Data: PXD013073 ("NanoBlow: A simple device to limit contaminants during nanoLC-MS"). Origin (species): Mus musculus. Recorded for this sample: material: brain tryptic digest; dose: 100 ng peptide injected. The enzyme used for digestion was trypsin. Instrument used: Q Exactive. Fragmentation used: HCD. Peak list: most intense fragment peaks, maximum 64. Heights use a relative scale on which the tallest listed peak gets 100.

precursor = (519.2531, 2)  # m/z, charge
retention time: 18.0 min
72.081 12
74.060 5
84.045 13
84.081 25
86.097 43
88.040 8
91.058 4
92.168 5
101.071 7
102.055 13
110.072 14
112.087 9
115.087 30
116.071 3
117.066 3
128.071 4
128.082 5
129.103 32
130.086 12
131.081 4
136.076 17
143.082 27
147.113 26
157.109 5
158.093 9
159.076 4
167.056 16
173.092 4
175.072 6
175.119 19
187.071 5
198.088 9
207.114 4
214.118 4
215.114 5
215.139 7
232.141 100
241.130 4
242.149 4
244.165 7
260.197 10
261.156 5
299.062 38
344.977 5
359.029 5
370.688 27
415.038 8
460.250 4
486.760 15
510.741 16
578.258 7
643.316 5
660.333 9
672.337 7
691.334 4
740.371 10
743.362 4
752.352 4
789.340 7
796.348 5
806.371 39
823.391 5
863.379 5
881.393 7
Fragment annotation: 175.119 is y1, 232.141 is y2, 460.250 is y4, 752.352 is y6, 881.393 is y7, 578.258 is b4, 691.334 is b5, 806.371 is b6, 863.379 is b7, 157.109 is y1-H2O, 158.093 is y1-NH3, 215.114 is y2-NH3, 789.340 is b6-NH3, 510.741 is parent-NH3²⁺, 84.045 is immonium E-H2O, 86.097 is immonium L/I, 88.040 is immonium D, 102.055 is immonium E, 112.087 is immonium R-NH3, 136.076 is immonium Y
Peptide call: REYEIDGR (prob. 0.99)
Elemental formula: C43H68N14O16 | Precursor error: -2.0 ppm | Bond coverage: 6 of 7 | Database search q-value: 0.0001 | Species: Mus musculus